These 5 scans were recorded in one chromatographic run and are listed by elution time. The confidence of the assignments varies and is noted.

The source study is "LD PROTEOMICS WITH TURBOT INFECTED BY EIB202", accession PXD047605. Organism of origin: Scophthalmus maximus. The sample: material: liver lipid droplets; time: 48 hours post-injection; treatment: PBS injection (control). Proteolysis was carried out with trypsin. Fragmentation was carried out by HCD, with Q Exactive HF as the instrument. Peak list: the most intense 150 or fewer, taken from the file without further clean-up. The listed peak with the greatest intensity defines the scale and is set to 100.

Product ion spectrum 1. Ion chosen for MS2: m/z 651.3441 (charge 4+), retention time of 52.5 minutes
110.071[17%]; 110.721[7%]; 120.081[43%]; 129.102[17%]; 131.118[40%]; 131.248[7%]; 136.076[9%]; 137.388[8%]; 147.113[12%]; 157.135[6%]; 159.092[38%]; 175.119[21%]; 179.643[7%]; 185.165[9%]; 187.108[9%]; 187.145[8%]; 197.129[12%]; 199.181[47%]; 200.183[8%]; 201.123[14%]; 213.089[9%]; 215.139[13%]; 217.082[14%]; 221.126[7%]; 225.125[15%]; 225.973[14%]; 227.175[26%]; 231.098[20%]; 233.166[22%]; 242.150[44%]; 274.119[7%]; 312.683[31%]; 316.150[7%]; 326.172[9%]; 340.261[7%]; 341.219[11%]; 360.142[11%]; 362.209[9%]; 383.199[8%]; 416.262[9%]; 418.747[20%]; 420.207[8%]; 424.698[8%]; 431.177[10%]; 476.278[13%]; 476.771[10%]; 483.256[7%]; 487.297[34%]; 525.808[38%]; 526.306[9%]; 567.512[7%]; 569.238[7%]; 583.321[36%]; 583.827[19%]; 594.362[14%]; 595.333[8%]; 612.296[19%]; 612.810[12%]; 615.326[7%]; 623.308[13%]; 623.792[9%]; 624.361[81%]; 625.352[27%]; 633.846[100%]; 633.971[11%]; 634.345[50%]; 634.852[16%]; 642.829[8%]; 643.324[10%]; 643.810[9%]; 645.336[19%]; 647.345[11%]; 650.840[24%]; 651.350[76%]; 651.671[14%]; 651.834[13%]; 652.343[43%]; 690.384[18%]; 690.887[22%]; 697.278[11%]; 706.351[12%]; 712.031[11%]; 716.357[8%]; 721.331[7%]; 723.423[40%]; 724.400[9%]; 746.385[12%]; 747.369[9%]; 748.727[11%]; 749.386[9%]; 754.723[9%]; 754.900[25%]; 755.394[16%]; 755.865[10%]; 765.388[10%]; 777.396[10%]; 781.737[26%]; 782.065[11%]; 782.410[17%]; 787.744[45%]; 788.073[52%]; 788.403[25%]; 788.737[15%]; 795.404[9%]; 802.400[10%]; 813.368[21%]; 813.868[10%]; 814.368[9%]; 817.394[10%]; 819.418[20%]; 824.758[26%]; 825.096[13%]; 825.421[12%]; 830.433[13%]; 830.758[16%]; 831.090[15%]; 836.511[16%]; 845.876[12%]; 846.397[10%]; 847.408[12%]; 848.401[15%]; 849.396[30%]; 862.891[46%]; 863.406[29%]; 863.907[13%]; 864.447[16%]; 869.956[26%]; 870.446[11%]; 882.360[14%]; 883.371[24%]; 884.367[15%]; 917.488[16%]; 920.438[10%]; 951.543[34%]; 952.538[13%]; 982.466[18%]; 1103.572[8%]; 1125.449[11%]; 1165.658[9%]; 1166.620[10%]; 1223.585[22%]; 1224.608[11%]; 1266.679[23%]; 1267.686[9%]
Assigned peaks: 110.07 = immonium H; 175.12 = y(1); 187.15 = internal IT-CO; 197.13 = internal IT-H2O; 201.12 = internal TV; 213.09 = internal TE-H2O; 215.14 = internal IT; 217.08 = internal TD; 225.13 = b(2)-NH3; 231.10 = internal TE; 242.15 = b(2); 312.68 = y(5)^2+; 316.15 = internal TDV; 341.22 = b(3); 360.14 = internal TEE; 362.21 = y(6)^2+; 383.20 = b(6)^2+; 416.26 = y(3); 431.18 = internal TDVD; 476.28 = y(8)^2+; 483.26 = b(8)^2+; 487.30 = y(4); 525.81 = y(9)^2+; 526.31 = y(9)^2+ M+1; 583.32 = y(10)^2+; 583.83 = y(10)^2+ M+1; 612.30 = b(10)^2+; 624.36 = y(5); 633.85 = y(11)^2+; 634.35 = y(11)^2+ M+1; 634.85 = y(11)^2+ M+2; 690.38 = y(12)^2+; 690.89 = y(12)^2+ M+1; 723.42 = y(6); 746.39 = y(13)-NH3^2+; 747.37 = b(6)-H2O; 754.72 = y(19)^3+; 754.90 = y(13)^2+; 765.39 = b(6); 787.74 = y(20)^3+; 788.07 = y(20)^3+ M+1; 788.40 = y(20)^3+ M+2; 788.74 = y(20)^3+ M+3; 817.39 = b(14)-H2O^2+; 819.42 = y(14)^2+; 830.43 = y(21)^3+; 836.51 = y(7); 864.45 = b(7); 869.96 = y(15)^2+; 951.54 = y(8); 952.54 = y(8) M+1; 1223.59 = b(10); 1266.68 = y(11); 1267.69 = y(11) M+1
Best candidate: LQVEH(cam)TVTEEITDVDLVHAQLR 0.60; or LQVE(cam)HTVTEEITDVDLVHAQLR 0.10
The doubt is over which residue is modified.

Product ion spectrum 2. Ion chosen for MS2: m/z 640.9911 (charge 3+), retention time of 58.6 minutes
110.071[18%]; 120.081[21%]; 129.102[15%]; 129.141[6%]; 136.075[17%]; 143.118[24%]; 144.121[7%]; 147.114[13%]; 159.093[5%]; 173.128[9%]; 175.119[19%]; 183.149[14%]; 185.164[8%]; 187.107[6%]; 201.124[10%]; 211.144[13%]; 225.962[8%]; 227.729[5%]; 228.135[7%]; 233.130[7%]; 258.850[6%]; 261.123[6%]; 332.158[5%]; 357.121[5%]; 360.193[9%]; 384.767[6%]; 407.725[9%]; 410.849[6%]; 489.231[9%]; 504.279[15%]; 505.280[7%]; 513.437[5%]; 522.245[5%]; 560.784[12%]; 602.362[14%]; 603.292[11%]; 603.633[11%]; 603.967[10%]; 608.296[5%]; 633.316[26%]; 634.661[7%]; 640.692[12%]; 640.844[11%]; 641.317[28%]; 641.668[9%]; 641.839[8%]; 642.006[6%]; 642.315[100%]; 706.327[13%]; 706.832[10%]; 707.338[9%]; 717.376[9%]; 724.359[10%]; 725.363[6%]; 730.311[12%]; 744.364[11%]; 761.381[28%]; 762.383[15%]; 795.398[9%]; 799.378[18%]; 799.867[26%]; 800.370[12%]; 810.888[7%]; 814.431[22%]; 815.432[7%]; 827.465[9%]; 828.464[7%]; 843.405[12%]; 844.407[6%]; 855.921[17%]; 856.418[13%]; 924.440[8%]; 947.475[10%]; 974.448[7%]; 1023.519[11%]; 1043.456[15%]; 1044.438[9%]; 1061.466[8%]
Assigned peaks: 110.07 = immonium H; 159.09 = immonium W; 175.12 = y(1); 183.15 = a(2); 211.14 = b(2); 407.73 = y(8)^2+; 602.36 = y(6); 603.29 = y(15)^3+; 603.63 = y(15)^3+ M+1; 603.97 = y(15)^3+ M+2; 706.33 = y(12)^2+; 706.83 = y(12)^2+ M+1; 707.34 = y(12)^2+ M+2; 717.38 = y(7); 799.38 = y(13)^2+; 814.43 = y(8); 815.43 = y(8) M+1; 855.92 = y(14)^2+; 856.42 = y(14)^2+ M+1
Best candidate: LPLWC(cam)WNHPN(deam)GSALVR 0.90

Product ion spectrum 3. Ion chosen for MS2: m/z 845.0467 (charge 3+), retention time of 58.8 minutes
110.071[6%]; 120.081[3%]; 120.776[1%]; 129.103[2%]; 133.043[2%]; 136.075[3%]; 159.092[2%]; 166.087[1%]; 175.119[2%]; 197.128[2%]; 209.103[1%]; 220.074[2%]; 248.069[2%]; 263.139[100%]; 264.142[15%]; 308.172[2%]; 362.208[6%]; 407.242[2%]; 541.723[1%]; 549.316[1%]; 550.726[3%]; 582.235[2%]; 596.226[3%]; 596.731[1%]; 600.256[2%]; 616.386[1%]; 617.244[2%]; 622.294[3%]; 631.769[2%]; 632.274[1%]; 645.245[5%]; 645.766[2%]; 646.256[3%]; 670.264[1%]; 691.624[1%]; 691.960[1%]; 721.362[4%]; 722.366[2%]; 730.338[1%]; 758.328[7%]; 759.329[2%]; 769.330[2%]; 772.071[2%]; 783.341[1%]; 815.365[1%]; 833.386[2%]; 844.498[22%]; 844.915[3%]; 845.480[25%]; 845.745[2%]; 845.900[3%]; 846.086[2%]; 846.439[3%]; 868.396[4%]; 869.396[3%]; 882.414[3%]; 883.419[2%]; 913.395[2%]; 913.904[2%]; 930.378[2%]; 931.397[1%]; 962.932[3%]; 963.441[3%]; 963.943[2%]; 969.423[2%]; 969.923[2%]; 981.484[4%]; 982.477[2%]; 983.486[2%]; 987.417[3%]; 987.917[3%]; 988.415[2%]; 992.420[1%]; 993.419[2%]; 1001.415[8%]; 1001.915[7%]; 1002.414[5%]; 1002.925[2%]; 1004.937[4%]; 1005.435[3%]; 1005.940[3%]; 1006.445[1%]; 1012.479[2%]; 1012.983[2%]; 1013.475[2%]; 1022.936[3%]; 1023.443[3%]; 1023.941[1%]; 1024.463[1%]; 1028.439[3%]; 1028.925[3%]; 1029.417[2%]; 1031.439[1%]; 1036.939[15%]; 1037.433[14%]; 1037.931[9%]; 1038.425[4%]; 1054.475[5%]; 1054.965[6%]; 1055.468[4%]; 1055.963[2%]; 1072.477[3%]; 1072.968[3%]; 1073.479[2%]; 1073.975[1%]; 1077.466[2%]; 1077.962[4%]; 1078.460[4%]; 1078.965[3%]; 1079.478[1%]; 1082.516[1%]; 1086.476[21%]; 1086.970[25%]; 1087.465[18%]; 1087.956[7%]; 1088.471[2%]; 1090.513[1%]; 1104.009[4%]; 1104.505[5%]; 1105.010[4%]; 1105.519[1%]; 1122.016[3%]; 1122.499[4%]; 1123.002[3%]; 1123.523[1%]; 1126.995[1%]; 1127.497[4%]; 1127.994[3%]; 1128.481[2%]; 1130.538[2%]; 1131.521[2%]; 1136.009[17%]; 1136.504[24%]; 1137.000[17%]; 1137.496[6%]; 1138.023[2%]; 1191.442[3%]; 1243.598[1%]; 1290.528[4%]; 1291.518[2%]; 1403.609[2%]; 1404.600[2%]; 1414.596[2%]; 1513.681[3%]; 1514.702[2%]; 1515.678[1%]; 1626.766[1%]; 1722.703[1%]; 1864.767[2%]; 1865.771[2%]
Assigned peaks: 110.07 = immonium H; 120.08 = immonium F; 133.04 = a(1); 136.08 = immonium Y; 166.09 = y(1); 197.13 = internal VP; 209.10 = internal AH; 220.07 = a(2); 248.07 = b(2); 263.14 = y(2); 264.14 = y(2) M+1; 308.17 = internal HIG; 362.21 = y(3); 407.24 = internal HAVV; 596.23 = b(10)^2+; 596.73 = b(10)^2+ M+1; 645.25 = b(5); 645.77 = b(11)^2+; 730.34 = a(6); 758.33 = b(6); 759.33 = b(6) M+1; 815.37 = b(7); 930.38 = b(8); 983.49 = y(10); 992.42 = b(18)-H2O^2+; 1001.42 = b(18)^2+; 1001.92 = b(18)^2+ M+1; 1002.41 = b(18)^2+ M+2; 1002.93 = b(18)^2+ M+3; 1031.44 = b(9); 1036.94 = b(19)^2+; 1037.43 = b(19)^2+ M+1; 1037.93 = b(19)^2+ M+2; 1038.43 = b(19)^2+ M+3; 1077.47 = b(20)-H2O^2+; 1077.96 = b(20)-H2O^2+ M+1; 1078.46 = b(20)-H2O^2+ M+2; 1078.97 = b(20)-H2O^2+ M+3; 1086.48 = b(20)^2+; 1086.97 = b(20)^2+ M+1; 1087.47 = b(20)^2+ M+2; 1127.00 = b(21)-H2O^2+; 1130.54 = y(11); 1136.01 = b(21)^2+; 1136.50 = b(21)^2+ M+1; 1137.00 = b(21)^2+ M+2; 1137.50 = b(21)^2+ M+3; 1191.44 = b(10); 1243.60 = y(12); 1290.53 = b(11); 1403.61 = b(12); 1404.60 = b(12) M+1; 1722.70 = b(15); 1864.77 = b(17); 1865.77 = b(17) M+1
Best candidate: C(cam)SPYHIGDTC(cam)VLM(ox)GDAAHAVVPF 0.99

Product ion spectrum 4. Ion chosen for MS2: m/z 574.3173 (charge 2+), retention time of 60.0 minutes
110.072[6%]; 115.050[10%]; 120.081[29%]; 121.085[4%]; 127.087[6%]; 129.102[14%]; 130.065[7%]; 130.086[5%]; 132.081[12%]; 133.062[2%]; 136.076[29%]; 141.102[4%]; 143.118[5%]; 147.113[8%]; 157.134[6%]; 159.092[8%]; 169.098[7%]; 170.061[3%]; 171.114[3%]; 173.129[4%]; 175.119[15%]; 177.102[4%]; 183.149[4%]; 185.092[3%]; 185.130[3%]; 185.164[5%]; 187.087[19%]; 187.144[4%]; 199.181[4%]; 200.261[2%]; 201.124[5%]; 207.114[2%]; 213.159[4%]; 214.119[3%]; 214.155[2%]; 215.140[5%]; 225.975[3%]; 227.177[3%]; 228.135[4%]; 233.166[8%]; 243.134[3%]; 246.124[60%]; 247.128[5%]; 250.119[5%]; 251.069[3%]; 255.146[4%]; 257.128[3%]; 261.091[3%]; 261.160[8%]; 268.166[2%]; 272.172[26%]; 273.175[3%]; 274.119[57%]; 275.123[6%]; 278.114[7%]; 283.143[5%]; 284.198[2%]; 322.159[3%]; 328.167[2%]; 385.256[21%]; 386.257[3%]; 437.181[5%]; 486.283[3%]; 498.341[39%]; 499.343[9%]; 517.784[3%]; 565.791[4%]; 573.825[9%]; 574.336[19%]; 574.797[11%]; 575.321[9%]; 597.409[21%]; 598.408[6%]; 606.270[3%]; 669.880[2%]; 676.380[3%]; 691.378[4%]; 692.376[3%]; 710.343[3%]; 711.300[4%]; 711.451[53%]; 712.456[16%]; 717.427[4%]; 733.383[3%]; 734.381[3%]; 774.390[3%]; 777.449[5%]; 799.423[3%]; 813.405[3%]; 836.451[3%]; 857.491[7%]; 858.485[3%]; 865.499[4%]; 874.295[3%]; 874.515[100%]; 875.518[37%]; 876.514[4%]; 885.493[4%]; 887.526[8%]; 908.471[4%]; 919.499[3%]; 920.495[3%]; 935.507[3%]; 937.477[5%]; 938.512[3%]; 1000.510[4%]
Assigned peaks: 136.08 = immonium Y; 159.09 = immonium W; 175.12 = y(1); 185.16 = internal VL-CO; 199.18 = internal LL-CO; 213.16 = internal VL; 214.12 = internal NV; 227.18 = internal LL; 246.12 = a(2); 247.13 = a(2) M+1; 250.12 = internal YN-CO; 255.15 = y(2)-NH3; 272.17 = y(2); 273.18 = y(2) M+1; 274.12 = b(2); 275.12 = b(2) M+1; 278.11 = internal YN; 385.26 = y(3); 386.26 = y(3) M+1; 437.18 = b(3); 498.34 = y(4); 499.34 = y(4) M+1; 597.41 = y(5); 598.41 = y(5) M+1; 711.45 = y(6); 712.46 = y(6) M+1; 857.49 = y(7)-NH3; 874.52 = y(7); 875.52 = y(7) M+1; 876.51 = y(7) M+2
Best candidate: SWYNVLLPR 0.99

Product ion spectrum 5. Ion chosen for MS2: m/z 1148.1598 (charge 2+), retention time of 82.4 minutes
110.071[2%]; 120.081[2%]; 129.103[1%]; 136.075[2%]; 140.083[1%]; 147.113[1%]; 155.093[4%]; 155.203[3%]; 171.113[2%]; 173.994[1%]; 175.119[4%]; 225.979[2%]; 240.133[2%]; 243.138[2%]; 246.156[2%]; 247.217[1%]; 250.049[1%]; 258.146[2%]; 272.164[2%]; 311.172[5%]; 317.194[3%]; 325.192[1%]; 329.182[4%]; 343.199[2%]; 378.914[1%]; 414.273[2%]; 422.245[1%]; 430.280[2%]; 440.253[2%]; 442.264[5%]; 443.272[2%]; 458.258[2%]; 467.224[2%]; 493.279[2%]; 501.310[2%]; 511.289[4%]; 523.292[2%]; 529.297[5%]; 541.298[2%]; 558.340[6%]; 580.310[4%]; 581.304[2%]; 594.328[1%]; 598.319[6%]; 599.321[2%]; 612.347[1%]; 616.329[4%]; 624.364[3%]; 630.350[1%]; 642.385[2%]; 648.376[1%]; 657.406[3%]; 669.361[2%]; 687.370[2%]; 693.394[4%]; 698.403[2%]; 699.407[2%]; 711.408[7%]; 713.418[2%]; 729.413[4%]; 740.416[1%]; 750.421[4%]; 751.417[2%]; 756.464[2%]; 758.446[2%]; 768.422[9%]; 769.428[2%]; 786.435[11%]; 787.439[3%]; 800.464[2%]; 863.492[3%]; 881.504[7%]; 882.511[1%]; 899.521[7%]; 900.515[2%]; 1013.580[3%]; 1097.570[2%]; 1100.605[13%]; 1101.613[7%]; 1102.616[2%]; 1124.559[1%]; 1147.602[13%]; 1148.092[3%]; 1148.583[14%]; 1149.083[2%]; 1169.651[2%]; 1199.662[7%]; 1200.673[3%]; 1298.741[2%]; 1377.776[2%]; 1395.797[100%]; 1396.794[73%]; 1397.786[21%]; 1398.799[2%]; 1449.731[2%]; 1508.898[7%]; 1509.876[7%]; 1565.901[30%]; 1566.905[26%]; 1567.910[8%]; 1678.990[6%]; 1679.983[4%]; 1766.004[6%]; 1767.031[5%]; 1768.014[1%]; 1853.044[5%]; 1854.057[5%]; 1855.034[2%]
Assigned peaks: 171.11 = b(2); 175.12 = y(1); 240.13 = b(3)-H2O; 246.16 = y(2); 258.15 = b(3); 311.17 = b(4)-H2O; 317.19 = y(3); 329.18 = b(4); 414.27 = a(5); 430.28 = y(4); 442.26 = b(5); 501.31 = y(5); 511.29 = b(6)-H2O; 529.30 = b(6); 558.34 = y(6); 598.32 = b(7)-H2O; 599.32 = b(7)-H2O M+1; 616.33 = b(7); 657.41 = y(7); 698.40 = y(14)^2+; 711.41 = b(8)-H2O; 729.41 = b(8); 756.46 = y(8); 758.45 = a(9); 768.42 = b(9)-H2O; 769.43 = b(9)-H2O M+1; 786.44 = b(9); 787.44 = b(9) M+1; 881.50 = b(10)-H2O; 882.51 = b(10)-H2O M+1; 899.52 = b(10); 1013.58 = y(10); 1100.61 = y(11); 1101.61 = y(11) M+1; 1102.62 = y(11) M+2; 1199.66 = y(12); 1200.67 = y(12) M+1; 1298.74 = y(13); 1377.78 = y(14)-H2O; 1395.80 = y(14); 1396.79 = y(14) M+1; 1397.79 = y(14) M+2; 1398.80 = y(14) M+3; 1508.90 = y(15); 1565.90 = y(16); 1566.91 = y(16) M+1; 1567.91 = y(16) M+2; 1678.99 = y(17); 1679.98 = y(17) M+1; 1766.00 = y(18); 1853.04 = y(19); 1854.06 = y(19) M+1
Best candidate: AVSALSSLGLPVVSQEVVGALAAR picked at isotope +1 0.99